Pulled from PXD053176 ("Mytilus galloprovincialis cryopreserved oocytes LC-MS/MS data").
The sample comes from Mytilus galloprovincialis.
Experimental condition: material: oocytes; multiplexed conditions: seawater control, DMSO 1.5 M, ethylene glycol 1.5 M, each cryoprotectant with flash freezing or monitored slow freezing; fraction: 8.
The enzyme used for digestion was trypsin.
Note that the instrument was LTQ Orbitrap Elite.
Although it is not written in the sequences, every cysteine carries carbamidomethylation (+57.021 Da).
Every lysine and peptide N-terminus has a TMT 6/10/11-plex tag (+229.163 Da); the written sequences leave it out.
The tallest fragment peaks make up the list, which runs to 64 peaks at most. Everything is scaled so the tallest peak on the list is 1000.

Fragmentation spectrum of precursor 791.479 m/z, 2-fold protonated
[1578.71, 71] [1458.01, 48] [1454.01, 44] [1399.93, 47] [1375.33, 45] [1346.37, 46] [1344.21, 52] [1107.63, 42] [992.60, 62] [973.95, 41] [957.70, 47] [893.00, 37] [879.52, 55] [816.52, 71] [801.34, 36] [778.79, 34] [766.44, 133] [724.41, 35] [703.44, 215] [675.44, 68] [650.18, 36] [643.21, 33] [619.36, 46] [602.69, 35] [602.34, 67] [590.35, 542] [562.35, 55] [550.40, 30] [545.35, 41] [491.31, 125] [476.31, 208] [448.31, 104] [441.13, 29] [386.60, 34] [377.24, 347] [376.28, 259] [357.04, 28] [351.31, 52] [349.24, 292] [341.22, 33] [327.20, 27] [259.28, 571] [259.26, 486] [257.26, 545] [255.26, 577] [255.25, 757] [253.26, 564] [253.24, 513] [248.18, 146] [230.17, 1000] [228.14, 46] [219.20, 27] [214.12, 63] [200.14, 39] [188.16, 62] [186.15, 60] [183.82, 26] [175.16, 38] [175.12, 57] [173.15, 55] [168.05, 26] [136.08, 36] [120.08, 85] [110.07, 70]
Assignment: FVNILFQDK
Conf.: very high, 99%
Mods: only the fixed ones
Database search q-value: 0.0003
Residues whose order the peaks leave open: none
Labelled peaks: 120.08: immonium F, 230.17: cleaved tag, 327.20: int VNI, 341.22: int NIL, 349.24: a1, 376.28: y1, 377.24: b1, 448.31: a2, 476.31: b2, 491.31: y2, 562.35: a3, 590.35: b3, 602.34: y3-NH3, 619.36: y3, 675.44: a4, 703.44: b4, 766.44: y4, 816.52: b5, 879.52: y5, 992.60: y6